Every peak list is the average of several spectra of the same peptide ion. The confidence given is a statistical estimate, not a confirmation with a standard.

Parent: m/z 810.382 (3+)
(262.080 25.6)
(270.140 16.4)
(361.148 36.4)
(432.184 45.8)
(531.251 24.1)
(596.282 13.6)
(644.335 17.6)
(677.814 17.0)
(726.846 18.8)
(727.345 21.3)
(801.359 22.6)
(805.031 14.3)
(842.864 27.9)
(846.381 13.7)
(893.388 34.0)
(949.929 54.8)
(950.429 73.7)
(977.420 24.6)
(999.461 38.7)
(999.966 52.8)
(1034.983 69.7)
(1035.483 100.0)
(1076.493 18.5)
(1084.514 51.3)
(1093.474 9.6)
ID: TC[+57.0215]VAVLTGHNHYVMC[+57.0215]ASFHPK 99%
Modifications: carbamidomethylation on C2 and carbamidomethylation on C15
Calculated monoisotopic mass: 2428.1239 Da
Explained intensity: 90%
Cleavages seen: 10 of 20
Stretches of unproven order: T1-C2, G8-Y12, C15-H19, P20-K21
What each peak is: 846.381: y(7) | 977.420: y(8) | 1076.493: y(9) | 842.864: y(14)(2+) | 893.388: y(15)(2+) | 949.929: y(16)(2+) | 999.461: y(17)(2+) | 1034.983: y(18)(2+) | 1084.514: y(19)(2+) | 262.080: b(2) | 361.148: b(3) | 432.184: b(4) | 531.251: b(5) | 644.335: b(6) | 726.846: b(13)(2+) | 1093.474: b(19)(2+) | 1035.483: b(10)-H2O | 727.345: b(13)(2+) isotope | 950.429: y(16)(2+) isotope | 999.966: y(17)(2+) isotope

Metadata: The sample was sourced from Zea mays. Peptides were fragmented with CID.